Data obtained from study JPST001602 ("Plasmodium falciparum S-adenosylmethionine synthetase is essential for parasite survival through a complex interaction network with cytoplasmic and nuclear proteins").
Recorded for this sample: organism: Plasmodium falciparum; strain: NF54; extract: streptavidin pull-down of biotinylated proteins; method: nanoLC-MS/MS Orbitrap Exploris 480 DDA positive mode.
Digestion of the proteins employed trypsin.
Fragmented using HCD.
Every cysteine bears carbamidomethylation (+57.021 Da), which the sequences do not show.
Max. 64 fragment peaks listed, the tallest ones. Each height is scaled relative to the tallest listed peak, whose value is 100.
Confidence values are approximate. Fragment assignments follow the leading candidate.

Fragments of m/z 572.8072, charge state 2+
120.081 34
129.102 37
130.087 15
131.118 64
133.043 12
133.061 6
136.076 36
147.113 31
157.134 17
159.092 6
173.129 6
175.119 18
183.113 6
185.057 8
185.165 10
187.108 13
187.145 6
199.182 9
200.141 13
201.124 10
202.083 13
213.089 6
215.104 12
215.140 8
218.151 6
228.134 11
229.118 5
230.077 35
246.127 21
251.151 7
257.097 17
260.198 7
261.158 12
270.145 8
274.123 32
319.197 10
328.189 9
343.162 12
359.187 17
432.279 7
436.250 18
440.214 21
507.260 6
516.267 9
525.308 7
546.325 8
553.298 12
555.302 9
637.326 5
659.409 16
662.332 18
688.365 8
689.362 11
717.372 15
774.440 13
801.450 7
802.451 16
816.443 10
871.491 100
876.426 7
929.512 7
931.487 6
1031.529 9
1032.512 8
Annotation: 147.113 y1 | 218.151 y2 | 319.197 y3 | 432.279 y4 | 546.325 y5 | 659.409 y6 | 774.440 y7 | 871.491 y8 | 436.250 y8^2+ | 1031.529 y9 | 516.267 y9^2+ | 274.123 b2 | 129.102 y1-18 | 130.087 y1-17 | 200.141 y2-18 | 201.124 y2-17 | 507.260 y9-18^2+ | 246.127 a2 | 343.162 int DLN | 440.214 int PDLN | 553.298 int PDLNI | 133.043 immonium C(cam)
Top hit: ICPDLNITAK, probability 0.99
Chemical formula: C49H85N13O16S; Calculated monoisotopic mass: 1143.5958 Da; Neutral mass: 1143.600 Da